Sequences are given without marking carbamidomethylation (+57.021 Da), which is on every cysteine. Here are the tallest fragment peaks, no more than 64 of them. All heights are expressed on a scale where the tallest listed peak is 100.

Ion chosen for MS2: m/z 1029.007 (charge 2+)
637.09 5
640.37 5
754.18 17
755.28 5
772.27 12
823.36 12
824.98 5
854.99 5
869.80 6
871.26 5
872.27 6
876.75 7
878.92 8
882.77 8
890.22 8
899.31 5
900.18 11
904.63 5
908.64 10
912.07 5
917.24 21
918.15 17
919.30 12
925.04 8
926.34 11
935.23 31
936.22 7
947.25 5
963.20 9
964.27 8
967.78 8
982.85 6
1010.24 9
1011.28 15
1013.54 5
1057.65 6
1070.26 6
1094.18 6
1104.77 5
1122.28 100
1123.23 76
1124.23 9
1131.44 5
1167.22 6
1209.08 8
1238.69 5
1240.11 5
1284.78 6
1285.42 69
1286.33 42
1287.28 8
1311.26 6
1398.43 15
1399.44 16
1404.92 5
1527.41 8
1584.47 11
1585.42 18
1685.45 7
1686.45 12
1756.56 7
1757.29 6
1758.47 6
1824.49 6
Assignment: NSVATGELYPVESEFSLSK
Reliability: 0.90
PTMs: none; Theoretical neutral mass: 2056.0001 Da; Share of listed intensity explained: 56%; Bond coverage: 7 of 18; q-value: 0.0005; Residues the ladder does not order: N1-V3, A4-T5, P10-V11, E12-K19
Fragment ions: y8 926.34; y10 1122.28; y11 1285.42; y12 1398.43; y13 1527.41; y14 1584.47; y16 1756.56; y16^2+ 878.92; b8 772.27; b9 935.23; b11 1131.44; b8-H2O 754.18; b9-H2O 917.24; b9 iso1 936.22; y10 iso1 1123.23; y11 iso1 1286.33; y12 iso1 1399.44

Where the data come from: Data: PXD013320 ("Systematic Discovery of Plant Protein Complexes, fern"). Species: Ceratopteris richardii. Experimental condition: run type: fraction series; material: frond extract; extract: native extract, size exclusion chromatography. Proteins were cut into peptides with trypsin. Run on Orbitrap Fusion. Fragment tolerance: 0.5 m/z.